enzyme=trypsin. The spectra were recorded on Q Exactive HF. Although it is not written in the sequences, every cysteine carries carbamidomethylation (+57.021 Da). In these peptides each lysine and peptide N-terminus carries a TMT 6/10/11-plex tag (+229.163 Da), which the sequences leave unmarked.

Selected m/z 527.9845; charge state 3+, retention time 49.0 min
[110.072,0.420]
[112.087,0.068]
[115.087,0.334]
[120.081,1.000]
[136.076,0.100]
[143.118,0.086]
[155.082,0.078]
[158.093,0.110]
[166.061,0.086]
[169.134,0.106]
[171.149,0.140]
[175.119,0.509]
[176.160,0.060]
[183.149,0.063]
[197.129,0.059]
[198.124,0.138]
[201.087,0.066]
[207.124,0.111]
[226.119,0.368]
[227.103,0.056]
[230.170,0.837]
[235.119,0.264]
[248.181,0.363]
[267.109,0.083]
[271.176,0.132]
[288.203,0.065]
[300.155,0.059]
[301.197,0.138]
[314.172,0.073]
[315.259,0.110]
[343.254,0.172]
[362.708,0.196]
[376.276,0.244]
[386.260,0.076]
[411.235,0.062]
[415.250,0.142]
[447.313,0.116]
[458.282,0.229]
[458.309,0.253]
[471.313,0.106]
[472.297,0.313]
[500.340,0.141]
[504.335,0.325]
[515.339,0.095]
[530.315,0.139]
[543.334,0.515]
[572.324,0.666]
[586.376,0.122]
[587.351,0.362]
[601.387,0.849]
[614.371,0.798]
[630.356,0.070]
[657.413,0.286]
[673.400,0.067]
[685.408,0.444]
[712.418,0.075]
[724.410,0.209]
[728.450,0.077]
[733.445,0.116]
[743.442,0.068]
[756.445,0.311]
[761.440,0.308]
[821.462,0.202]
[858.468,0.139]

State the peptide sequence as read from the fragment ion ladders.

The neutral mass is 1580.932 Da for the 3+ precursor at m/z 527.9845.

The y series is read from the C-terminus and starts from water plus a proton (19.018):
y1 376.276: +357.258 = K(+229.16)
y2 447.313: +71.037 = A
y3 504.335: +57.022 = G
y4 601.387: +97.052 = P
Subtracting the last y ion from MH+: 980.55 = a gap, not read here

b-ion series, N-terminus onward, starting at 1.007 (a proton):
b1 343.254: +342.247 = L/I with the terminal +229.16
b2 458.282: +115.028 = D
b3 572.324: +114.042 = N
b4 685.408: +113.084 = L/I
b5 756.445: +71.037 = A

Joining the ladders at b 756.445 and y 601.387: 225.11 = possibly P + Q (order not shown)

Together the steps give LDNLA[225.11 Da]PGAK, with each open stretch written as its mass. L is written for L/I.

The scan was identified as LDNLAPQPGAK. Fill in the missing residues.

225.11 = PQ (calculated 225.111)
Total: 1580.929 Da calculated, 1580.932 Da from the precursor.

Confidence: 0.99
Assigned peaks:
  601.387 y4
  230.170 whole tag
  572.324 b3
  685.408 b4
  226.119 internal-PGA
  504.335 y3
  756.445 b5
  657.413 a4
  376.276 y1
  458.282 b2
  343.254 b1
  301.197 y4²⁺
  447.313 y2
  315.259 a1
  728.450 a5
  712.418 y5-NH3
Further peaks fit a co-eluting peptide: LEAAFPHEAVIR (3+), giving y1 175.119, y2 288.203, y4 458.309, b2 472.297, b3 543.334, y5 587.351, b4 614.371, y6 724.410, b5 761.440, y7 821.462